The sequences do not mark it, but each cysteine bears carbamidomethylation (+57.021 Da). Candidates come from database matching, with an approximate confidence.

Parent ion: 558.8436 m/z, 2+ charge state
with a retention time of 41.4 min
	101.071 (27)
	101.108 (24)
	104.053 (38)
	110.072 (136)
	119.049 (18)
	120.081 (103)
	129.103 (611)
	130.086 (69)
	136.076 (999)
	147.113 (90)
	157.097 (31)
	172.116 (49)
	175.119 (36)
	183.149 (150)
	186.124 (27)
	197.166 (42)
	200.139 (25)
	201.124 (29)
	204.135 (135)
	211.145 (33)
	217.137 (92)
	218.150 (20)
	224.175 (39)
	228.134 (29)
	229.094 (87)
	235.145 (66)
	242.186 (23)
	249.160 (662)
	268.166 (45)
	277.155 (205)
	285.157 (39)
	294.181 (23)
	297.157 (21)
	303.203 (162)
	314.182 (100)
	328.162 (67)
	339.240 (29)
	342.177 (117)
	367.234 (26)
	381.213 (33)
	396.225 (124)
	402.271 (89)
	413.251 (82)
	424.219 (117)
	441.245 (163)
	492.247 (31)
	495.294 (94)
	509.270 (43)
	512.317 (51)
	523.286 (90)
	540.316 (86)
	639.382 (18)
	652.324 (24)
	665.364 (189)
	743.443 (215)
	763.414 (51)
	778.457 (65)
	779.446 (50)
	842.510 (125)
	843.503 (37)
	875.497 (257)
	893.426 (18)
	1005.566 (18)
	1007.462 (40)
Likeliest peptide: KLPIGVQSFK [very strong]
Modified residues: none
Precursor error: +2.1 ppm
Bonds covered: 7 of 9
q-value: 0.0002
Measured neutral mass: 1115.673 Da
Order not fixed by the main ion series: K1-L2, G5-V6
Peak identities: 147.113 y_1+ | 294.181 y_2+ | 381.213 y_3+ | 509.270 y_4+ | 665.364 y_6+ | 875.497 y_8+ | 242.186 b_2+ | 339.240 b_3+ | 129.103 y_1-H2O+ | 130.086 y_1-NH3+ | 277.155 y_2-NH3+ | 492.247 y_4-NH3+ | 224.175 b_2-H2O+ | 101.108 a_1+ | 101.071 imm(Q) | 120.081 imm(F)
Further peaks fit a co-eluting peptide: LYVGGNIVVGK [z=2] - 204.135 y_2+ | 303.203 y_3+ | 402.271 y_4+ | 743.443 y_8+ | 842.510 y_9+ | 1005.566 y_10+

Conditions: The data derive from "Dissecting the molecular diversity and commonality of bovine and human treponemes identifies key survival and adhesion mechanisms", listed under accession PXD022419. Recorded for this sample: organism: Treponema pedis; material: cell pellet. Digested with trypsin. MS used: Q Exactive.